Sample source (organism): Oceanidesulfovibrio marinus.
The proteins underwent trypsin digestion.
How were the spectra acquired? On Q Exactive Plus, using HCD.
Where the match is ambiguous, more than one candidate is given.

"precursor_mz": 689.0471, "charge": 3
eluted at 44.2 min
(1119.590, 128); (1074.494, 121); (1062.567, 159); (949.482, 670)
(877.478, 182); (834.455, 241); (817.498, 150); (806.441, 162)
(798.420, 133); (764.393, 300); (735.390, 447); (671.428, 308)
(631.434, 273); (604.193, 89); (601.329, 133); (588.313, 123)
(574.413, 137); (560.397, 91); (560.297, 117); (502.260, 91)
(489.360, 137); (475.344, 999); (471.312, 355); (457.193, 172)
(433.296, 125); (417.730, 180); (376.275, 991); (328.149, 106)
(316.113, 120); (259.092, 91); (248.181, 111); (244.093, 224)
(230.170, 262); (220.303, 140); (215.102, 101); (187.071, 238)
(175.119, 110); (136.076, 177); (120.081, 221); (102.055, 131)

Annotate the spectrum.
376.28	y1 +K[TMT6plex]
475.34	y2 +V
574.41	y3 +V
631.43	y4 +G
817.50	y6 +EG
588.31	b4
735.39	b5 +F
834.46	b6 +V
949.48	b7 +D
1062.57	b8 +L
1119.59	b9 +G
671.43	y5-NH3
187.07	internal GE
215.10	internal VD
244.09	internal EGG
259.09	internal EE
316.11	internal GEE
102.06	imm E
120.08	imm F
230.17	tag ion

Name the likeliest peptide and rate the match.
[TMT6plex]-AAESFVDLGEEGGVVK[TMT6plex]
Conf.: secure
Apparently also in the isolation window: [TMT6plex]-QIPDDM[Oxidation]ELIYVETPR (3+, m/z 688.69): y1 175.12, b2 471.31, y4 502.26, y5 601.33, y6 764.39, b5 798.42, y7 877.48, b7 1074.49